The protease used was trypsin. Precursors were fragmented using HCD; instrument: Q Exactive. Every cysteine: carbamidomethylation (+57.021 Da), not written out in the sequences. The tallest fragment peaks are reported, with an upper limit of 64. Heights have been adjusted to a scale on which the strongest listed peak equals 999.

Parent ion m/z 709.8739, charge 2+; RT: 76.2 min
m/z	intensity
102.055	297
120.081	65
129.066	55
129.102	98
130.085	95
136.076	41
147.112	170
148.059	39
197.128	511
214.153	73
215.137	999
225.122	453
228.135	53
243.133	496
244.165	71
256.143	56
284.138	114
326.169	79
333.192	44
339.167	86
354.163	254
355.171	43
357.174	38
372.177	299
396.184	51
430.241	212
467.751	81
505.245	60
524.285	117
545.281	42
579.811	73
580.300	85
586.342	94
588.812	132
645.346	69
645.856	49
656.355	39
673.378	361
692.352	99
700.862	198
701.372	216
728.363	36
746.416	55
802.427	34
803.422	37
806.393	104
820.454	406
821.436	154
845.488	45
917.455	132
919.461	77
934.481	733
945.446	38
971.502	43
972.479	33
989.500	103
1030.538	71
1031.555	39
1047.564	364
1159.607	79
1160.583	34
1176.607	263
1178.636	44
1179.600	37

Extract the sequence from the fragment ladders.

The precursor at m/z 709.8739, charge 2+, has a neutral mass of 1417.733 Da.

Reading the y ions from the C-terminus, with water plus a proton (19.018) as the start:
y1 147.112: +128.094 = K
y2 333.192: +186.080 = W
y3 430.241: +97.049 = P
y4 586.342: +156.101 = R
y5 673.378: +87.036 = S
y6 820.454: +147.076 = F
y7 934.481: +114.027 = N
y8 1047.564: +113.083 = L/I
y9 1176.607: +129.043 = E
Final y -> MH+: 242.13 = possibly E + L/I, or K + N (order not shown)

b fragments, read from the N-terminus, starting with one proton (1.007):
b2 243.133: +242.126 = possibly E + L/I, or K + N (order not shown)
b3 372.177: +129.044 = E
b 989.500: +617.323 = a gap (residues unknown)
Subtract the last b ion from the whole peptide (MH+, less water): 411.23 = a gap (residues unknown)

What the steps support is [gap 242.126]ELNFSRPWK; they leave the rest open. Each L may be isoleucine.

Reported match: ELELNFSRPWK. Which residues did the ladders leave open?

242.126: EL, 242.127 by calculation
Calculated mass 1417.735 Da; observed 1417.733 Da.

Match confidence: secure, 99%
Marked peaks: 147.112 = y1 | 333.192 = y2 | 430.241 = y3 | 586.342 = y4 | 673.378 = y5 | 820.454 = y6 | 934.481 = y7 | 467.751 = y7²⁺ | 1047.564 = y8 | 524.285 = y8²⁺ | 1176.607 = y9 | 588.812 = y9²⁺ | 645.346 = y10²⁺ | 243.133 = b2 | 372.177 = b3 | 989.500 = b8 | 129.102 = y1-H2O | 130.085 = y1-NH3 | 656.355 = y5-NH3 | 802.427 = y6-H2O | 803.422 = y6-NH3 | 917.455 = y7-NH3 | 1030.538 = y8-NH3 | 1159.607 = y9-NH3 | 579.811 = y9-H2O²⁺ | 580.300 = y9-NH3²⁺ | 225.122 = b2-H2O | 354.163 = b3-H2O | 728.363 = b6-H2O | 971.502 = b8-H2O | 972.479 = b8-NH3 | 102.055 = a1 | 215.137 = a2 | 700.862 = p-H2O²⁺ | 701.372 = p-NH3²⁺ | 228.135 = int(LN) | 256.143 = int(PW-CO) | 284.138 = int(PW) | 339.167 = int(ELN-H2O) | 357.174 = int(ELN) | 120.081 = F immonium